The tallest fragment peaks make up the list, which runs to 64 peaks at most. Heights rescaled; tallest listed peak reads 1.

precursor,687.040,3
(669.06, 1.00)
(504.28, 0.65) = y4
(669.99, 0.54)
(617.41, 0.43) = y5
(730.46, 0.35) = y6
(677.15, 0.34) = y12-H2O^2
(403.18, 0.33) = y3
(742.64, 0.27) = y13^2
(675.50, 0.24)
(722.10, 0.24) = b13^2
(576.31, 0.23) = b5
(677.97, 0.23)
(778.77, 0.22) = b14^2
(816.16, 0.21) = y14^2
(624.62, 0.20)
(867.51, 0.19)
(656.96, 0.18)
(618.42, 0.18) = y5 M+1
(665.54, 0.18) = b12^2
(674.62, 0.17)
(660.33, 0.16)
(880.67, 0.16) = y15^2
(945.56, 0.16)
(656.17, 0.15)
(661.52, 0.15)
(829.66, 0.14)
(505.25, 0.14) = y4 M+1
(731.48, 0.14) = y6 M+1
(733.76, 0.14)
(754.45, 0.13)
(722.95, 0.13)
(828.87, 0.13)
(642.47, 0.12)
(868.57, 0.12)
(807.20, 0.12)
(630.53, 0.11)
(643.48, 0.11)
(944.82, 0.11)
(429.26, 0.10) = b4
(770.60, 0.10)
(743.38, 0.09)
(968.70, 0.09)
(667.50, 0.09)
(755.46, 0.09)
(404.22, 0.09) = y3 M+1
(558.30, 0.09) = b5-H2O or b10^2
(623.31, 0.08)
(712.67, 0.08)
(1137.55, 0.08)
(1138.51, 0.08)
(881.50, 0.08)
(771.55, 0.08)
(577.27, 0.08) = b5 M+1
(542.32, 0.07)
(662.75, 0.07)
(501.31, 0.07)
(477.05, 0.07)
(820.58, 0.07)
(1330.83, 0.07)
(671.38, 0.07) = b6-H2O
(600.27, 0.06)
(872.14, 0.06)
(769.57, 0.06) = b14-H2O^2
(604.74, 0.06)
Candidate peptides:
#1 GLEEFIPSLETLILTNNR: probable
Matched intensity: 42%
Bond coverage: 7 of 17
From protein: U2A'/phosphoprotein 32 family A C-terminal domain-containing protein (CHLRE_16g679600v5, A0A2K3CV63)
Location: 96-113
Observed mass: 2058.098 Da
Order not fixed by the main ion series: G1-E3, I6-L12, N16-R18

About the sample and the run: The biological source of the sample is Chlamydomonas reinhardtii. Experimental condition: run type: fraction series; strain: UTEX 2337 (cell wall-less); material: whole cells; extract: nuclear extract (CelLytic PN kit); method: size exclusion fractionation (BioSep-SEC-s4000), Orbitrap Fusion; fraction: 27. Digestion of the proteins employed trypsin. MS2 resolution: low (0.5 m/z tolerance).